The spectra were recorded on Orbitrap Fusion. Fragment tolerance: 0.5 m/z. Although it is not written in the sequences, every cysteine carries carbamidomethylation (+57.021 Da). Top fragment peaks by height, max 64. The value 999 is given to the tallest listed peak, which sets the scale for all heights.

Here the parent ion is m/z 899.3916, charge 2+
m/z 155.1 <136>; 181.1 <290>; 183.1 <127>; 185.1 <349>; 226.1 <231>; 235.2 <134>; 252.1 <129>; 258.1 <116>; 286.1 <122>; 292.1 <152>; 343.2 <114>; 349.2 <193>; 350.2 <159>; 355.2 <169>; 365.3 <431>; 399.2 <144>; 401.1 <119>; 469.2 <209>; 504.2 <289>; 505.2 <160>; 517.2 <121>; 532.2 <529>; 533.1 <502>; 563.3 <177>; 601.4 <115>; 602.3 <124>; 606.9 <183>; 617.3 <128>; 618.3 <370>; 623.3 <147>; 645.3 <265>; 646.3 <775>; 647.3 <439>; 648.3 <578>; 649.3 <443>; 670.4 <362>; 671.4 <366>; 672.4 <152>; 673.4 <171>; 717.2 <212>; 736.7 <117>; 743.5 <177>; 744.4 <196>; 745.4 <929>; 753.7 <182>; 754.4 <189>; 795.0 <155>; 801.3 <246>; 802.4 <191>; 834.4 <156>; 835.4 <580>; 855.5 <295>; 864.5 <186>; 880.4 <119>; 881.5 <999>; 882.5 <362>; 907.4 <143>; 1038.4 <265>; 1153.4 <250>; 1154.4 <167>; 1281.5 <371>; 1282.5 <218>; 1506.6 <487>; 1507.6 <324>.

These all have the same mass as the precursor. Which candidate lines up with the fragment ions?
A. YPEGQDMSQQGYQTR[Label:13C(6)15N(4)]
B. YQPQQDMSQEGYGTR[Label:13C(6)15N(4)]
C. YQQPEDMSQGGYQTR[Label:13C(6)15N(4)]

B (YQPQQDMSQEGYGTR[Label:13C(6)15N(4)]).

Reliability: 99%
Annotation: 185.1 is y(1), 286.1 is y(2), 292.1 is b(2), 343.2 is y(3), 517.2 is b(4), 563.3 is y(5), 617.3 is a(5), 645.3 is b(5), 753.7 is y(13)^2, 907.4 is y(8), 1038.4 is y(9), 1153.4 is y(10), 1154.4 is y(10) M+1, 1281.5 is y(11), 1282.5 is y(11) M+1, 1506.6 is y(13), 1507.6 is y(13) M+1